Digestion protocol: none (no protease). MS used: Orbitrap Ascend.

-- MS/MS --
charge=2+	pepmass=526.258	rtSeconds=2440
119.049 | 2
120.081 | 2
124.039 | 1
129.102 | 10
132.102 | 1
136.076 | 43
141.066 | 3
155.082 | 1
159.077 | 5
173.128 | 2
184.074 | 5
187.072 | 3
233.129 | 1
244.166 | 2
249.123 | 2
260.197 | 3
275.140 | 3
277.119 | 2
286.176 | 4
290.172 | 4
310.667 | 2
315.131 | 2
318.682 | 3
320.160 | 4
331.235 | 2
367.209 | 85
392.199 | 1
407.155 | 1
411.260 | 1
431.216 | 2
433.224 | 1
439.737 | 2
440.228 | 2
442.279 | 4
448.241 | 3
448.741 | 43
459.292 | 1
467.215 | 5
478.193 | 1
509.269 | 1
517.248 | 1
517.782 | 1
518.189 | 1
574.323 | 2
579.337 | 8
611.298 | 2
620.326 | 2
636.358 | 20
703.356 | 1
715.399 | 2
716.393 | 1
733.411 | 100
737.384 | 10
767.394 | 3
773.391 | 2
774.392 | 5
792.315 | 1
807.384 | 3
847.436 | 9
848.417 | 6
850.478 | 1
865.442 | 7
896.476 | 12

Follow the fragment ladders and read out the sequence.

The precursor at m/z 526.258, charge 2+, has a neutral mass of 1050.501 Da.

y ladder, starting at 19.018 for water plus a proton, read from the C-terminus:
y1 132.102: +113.084 = L/I
y2 260.197: +128.095 = K
y3 331.235: +71.038 = A
y4 459.292: +128.057 = Q
y5 574.323: +115.031 = D
y6 737.384: +163.061 = Y
y7 865.442: +128.058 = Q
From the final y ion to the whole peptide (MH+): 186.07 = possibly W, or A + D, or E + G (order not shown)

b series | from N-terminus | start H+ (1.007):
b 187.072: +186.065 = possibly W, or A + D, or E + G (order not shown)
b 315.131: +128.059 = Q
b 478.193: +163.062 = Y
b 792.315: +314.122 = possibly Q + W (order not shown)
Going from the last b ion to the whole peptide (MH+ minus water): 241.18 = possibly K + L/I (order not shown)

Partial sequence: [186.065 Da]QYDQAKL. Read L as L or I.

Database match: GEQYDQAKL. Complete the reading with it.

186.065: GE, 186.064 by calculation
The whole peptide comes to 1050.498 Da, against 1050.501 measured.

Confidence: 99%
Peak labels:
132.10	y1
260.20	y2
331.24	y3
459.29	y4
574.32	y5
737.38	y6
865.44	y7
433.22	y7++
187.07	b2
315.13	b3
478.19	b4
792.32	b7
847.44	y7-H2O
848.42	y7-NH3
159.08	a2
517.25	parent-H2O++
407.16	internal QYD
136.08	Imm-Y
Further peaks fit a co-eluting peptide: GVYPGHRPGL, 2+, precursor 526.79. Ions: y3 286.18, b3 320.16, y4 442.28, y5 579.34, b6 611.30, y6 636.36, y7 733.41, b7 767.39, y8 896.48